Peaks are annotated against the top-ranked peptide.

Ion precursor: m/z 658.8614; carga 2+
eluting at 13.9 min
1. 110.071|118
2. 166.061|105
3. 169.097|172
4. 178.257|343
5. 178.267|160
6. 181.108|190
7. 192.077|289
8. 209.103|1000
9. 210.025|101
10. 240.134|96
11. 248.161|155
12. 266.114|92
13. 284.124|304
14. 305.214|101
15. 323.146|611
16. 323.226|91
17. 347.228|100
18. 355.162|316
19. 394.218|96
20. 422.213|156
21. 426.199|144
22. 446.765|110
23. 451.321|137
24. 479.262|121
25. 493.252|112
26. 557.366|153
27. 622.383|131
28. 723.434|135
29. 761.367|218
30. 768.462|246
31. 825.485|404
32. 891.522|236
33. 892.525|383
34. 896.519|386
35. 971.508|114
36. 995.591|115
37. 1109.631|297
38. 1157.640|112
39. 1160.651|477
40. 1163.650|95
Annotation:
451.321,y1
622.383,y3
723.434,y4
891.522,y6
284.124,b3
355.162,b4
426.199,b5
266.114,b3-H2O
305.214,whole tag
Peptide call: DPAAAPATGNK(tmtpro)
Conf.: 99%
Theoretical neutral mass: 1315.7057 Da | Precursor mass error: +2.0 ppm | Bond coverage: 6 of 10 | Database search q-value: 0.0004

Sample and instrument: The biological material was derived from Mus musculus. Conditions of this sample: material: heart. The proteins underwent trypsin digestion. Fragment spectra were generated by HCD and measured on Orbitrap Fusion Lumos.